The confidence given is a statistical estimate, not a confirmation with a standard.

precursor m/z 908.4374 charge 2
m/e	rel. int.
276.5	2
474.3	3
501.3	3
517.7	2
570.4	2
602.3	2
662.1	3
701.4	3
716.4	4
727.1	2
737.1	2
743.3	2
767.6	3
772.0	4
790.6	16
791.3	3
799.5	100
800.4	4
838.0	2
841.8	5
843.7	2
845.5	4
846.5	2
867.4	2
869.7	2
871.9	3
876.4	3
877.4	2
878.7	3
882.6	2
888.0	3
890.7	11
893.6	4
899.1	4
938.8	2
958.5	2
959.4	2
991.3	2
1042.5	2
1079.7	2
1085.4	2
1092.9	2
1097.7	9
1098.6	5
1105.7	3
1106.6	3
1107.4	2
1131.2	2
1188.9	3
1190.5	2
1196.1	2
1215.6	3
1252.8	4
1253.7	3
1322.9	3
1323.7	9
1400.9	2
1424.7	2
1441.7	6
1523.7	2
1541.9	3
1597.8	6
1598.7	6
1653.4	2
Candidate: AM[Oxidation]PTFM[Oxidation]FIENGAVVEK
Estimated probability: 0.99
Elemental formula: C81H126N18O25S2 | Monoisotopic mass: 1814.8583 Da | Precursor error: +1.1 ppm | Explained intensity: 53% | Bond coverage: 9 of 15 | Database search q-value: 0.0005 | Source protein: Thioredoxin domain-containing protein (KP509_02G027000, A0A8T2VBV0) | Location: 79-94
Annotated peaks: 474.3 (y4) | 602.3 (y6) | 716.4 (y7) | 845.5 (y8) | 958.5 (y9) | 1105.7 (y10) | 1252.8 (y11) | 1597.8 (y14) | 799.5 (y14(2+)) | 1441.7 (b13) | 790.6 (y14-H2O(2+)) | 1424.7 (b13-NH3) | 1523.7 (b14-NH3) | 846.5 (y8 M+1) | 959.4 (y9 M+1) | 1598.7 (y14 M+1)

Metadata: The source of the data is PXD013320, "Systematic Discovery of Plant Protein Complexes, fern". The material is from Ceratopteris richardii. Frozen fronds powdered, extracted in Tris/NaCl/NP40 buffer, fractionated by SEC (BioSep SEC-s4000), SP3 bead digestion with trypsin, C18 desalting, Orbitrap Fusion data-dependent CID, 75 min gradient. Recorded for this sample: run type: fraction series; material: frond extract; extract: native extract, size exclusion chromatography. Protease: trypsin. Instrument of acquisition: Orbitrap Fusion. The fragment scans are low resolution (about ±0.5 m/z).